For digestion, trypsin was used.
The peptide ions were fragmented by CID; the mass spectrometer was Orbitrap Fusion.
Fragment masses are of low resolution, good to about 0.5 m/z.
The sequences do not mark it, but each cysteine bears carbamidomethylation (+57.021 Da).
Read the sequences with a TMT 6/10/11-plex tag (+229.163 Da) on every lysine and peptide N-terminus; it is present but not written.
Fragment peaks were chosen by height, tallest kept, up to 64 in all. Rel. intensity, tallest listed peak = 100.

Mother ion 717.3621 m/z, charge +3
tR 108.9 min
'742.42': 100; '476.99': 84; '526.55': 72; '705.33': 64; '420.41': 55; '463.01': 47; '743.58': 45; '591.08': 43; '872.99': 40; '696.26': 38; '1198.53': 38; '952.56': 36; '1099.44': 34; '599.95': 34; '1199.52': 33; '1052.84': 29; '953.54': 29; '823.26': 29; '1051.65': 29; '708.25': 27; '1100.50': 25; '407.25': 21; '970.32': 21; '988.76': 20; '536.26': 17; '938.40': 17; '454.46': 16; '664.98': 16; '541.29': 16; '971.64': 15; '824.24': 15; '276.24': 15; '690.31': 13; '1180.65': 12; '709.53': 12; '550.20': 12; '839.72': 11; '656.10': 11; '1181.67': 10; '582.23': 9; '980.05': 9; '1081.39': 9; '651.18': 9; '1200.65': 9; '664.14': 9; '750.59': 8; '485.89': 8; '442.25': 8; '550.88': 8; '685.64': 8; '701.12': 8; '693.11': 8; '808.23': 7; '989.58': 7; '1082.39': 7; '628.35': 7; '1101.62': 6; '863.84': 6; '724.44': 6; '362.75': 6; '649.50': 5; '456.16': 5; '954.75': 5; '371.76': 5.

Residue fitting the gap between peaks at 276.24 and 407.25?
Peak-to-peak difference 131.01; matches methionine (M), residue mass 131.04.

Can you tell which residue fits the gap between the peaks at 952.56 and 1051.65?
It works out to 99.09, which fits valine (V) (residue mass 99.07).

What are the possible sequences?
IVVSNPIVEM(ox)DGDEMTR, probability 0.99

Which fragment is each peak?
m/z 276.24: y2
m/z 371.76: b5^2+
m/z 407.25: y3
m/z 420.41: b6^2+
m/z 442.25: b2
m/z 485.89: y8^2+
m/z 526.55: b8^2+
m/z 536.26: y4
m/z 541.29: b3 or y9-H2O^2+
m/z 550.20: y9^2+
m/z 591.08: b9^2+
m/z 599.95: y10^2+
m/z 628.35: b4
m/z 651.18: y5
m/z 690.31: y6-H2O
m/z 708.25: y6
m/z 724.44: b5-H2O
m/z 742.42: b5
m/z 743.58: b5 isotope
m/z 750.59: b12^2+
m/z 808.23: b13^2+
m/z 823.26: y7
m/z 824.24: y7 isotope
m/z 938.40: b15^2+
m/z 952.56: b7
m/z 970.32: y8
m/z 988.76: b16^2+
m/z 1051.65: b8
m/z 1081.39: y9-H2O
m/z 1099.44: y9
m/z 1100.50: y9 isotope
m/z 1180.65: b9
m/z 1181.67: b9 isotope
m/z 1198.53: y10
m/z 1199.52: y10 isotope

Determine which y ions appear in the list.
y2, y3, y4, y5, y6, y7, y8, y9 and y10.